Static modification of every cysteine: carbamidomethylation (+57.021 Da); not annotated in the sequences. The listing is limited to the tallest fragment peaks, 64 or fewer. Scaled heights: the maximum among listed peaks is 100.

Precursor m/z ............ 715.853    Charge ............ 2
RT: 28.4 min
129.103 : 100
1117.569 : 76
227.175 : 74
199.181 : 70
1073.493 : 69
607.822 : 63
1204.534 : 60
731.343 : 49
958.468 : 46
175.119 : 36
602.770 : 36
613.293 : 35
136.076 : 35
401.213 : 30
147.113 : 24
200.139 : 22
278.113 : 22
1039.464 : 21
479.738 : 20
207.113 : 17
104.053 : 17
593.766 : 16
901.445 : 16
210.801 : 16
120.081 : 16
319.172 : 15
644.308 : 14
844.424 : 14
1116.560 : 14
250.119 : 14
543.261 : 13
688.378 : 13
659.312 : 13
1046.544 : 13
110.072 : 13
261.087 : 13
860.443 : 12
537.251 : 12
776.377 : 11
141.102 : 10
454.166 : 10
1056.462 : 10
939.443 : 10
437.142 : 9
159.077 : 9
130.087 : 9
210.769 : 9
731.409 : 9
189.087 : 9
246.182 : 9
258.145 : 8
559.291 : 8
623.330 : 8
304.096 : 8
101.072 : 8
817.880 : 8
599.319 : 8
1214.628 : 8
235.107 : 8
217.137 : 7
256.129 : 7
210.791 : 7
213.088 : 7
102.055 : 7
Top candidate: LLMDGGLSTSHGSR
Certainty: 99%
Elemental formula: C58H99N19O21S
Theoretical neutral mass: 1429.6984 Da
Explained intensity: 46%
Bonds covered: 11 of 13
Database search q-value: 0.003
Observed mass: 1429.691 Da
Order not shown by the fragments: S10-H11, G12-S13
Interpreted peaks: {"imm(M)": 104.05, "imm(H)": 110.07, "y1": 175.12, "internal ST": 189.09, "a2": 199.18, "b2": 227.18, "internal GLS": 258.15, "internal MDG": 304.10, "y3": 319.17, "y10²⁺": 479.74, "y11²⁺": 537.25, "y5": 543.26, "y12-H2O²⁺": 593.77, "y12²⁺": 602.77, "y6": 644.31, "y13²⁺": 659.31, "y7": 731.34, "y8": 844.42, "y9": 901.45, "y10": 958.47, "y11-NH3": 1056.46, "y11": 1073.49, "y12": 1204.53}

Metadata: Protein cleavage by trypsin. Mass spectrometer: Q Exactive HF.